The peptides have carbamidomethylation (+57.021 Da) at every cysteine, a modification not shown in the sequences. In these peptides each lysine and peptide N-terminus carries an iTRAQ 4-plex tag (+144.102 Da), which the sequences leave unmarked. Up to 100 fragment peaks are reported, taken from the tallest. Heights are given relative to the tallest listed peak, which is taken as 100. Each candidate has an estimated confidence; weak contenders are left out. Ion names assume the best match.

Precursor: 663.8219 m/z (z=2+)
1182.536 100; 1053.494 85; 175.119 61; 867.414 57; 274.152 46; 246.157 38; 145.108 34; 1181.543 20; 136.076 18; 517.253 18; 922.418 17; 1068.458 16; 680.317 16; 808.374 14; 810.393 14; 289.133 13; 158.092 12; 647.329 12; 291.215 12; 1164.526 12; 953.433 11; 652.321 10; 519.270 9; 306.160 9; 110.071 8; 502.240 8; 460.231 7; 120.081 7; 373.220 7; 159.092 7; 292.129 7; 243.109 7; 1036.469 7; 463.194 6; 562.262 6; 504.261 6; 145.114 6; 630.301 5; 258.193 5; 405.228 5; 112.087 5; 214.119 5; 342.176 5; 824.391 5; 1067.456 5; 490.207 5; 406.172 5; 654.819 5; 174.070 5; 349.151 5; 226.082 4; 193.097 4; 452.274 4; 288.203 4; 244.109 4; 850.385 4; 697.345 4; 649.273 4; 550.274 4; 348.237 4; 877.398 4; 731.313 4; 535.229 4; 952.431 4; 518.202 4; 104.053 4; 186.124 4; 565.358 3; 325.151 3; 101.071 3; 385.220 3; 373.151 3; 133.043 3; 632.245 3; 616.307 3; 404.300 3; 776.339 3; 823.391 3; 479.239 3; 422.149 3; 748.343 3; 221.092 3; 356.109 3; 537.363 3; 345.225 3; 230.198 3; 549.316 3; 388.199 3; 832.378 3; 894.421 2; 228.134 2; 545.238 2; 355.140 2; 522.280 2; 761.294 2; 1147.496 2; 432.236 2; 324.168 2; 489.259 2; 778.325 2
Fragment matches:
| m/z | ion |
|---|---|
| 175.119 | y1 +R |
| 306.160 | y2 +M |
| 405.228 | y3 +V |
| 519.270 | y4 +N |
| 647.329 | y5 +Q |
| 324.168 | y5++ |
| 810.393 | y6 +Y |
| 867.414 | y7 +G |
| 1053.494 | y8 +W |
| 274.152 | b1 +E |
| 460.231 | b2 +W |
| 517.253 | b3 +G |
| 680.317 | b4 +Y |
| 808.374 | b5 +Q |
| 922.418 | b6 +N |
| 158.092 | y1-NH3 |
| 289.133 | y2-NH3 |
| 388.199 | y3-NH3 |
| 502.240 | y4-NH3 |
| 630.301 | y5-NH3 |
| 850.385 | y7-NH3 |
| 1036.469 | y8-NH3 |
| 246.157 | a1 |
| 432.236 | a2 |
| 489.259 | a3 |
| 652.321 | a4 |
| 894.421 | a6 |
| 654.819 | precursor-H2O++ |
| 186.124 | NV-CO internal |
| 193.097 | GY-CO internal |
| 214.119 | NV internal |
| 221.092 | GY internal |
| 243.109 | QN internal |
| 244.109 | WG internal |
| 292.129 | YQ internal |
| 342.176 | QNV internal |
| 349.151 | GYQ internal |
| 406.172 | YQN internal |
| 463.194 | GYQN internal |
| 535.229 | WGYQ internal |
| 101.071 | imm Q |
| 104.053 | imm M |
| 112.087 | imm R-NH3 |
| 136.076 | imm Y |
| 159.092 | imm W |
| 145.108 | tag ion |
Ranking: {"EWGYQNVMR": 0.99}
Modified residues: only the fixed ones
Error: -1.2 ppm
Backbone bonds with an ion: 8 of 8
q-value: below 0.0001
Order not shown by the fragments: none

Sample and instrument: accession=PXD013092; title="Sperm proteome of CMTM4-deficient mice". The analysed material came from Mus musculus. Sample conditions: material: sperm; itraq mix: Cmtm4 knockout and wild type. Digestion enzyme: trypsin. Recorded on Q Exactive.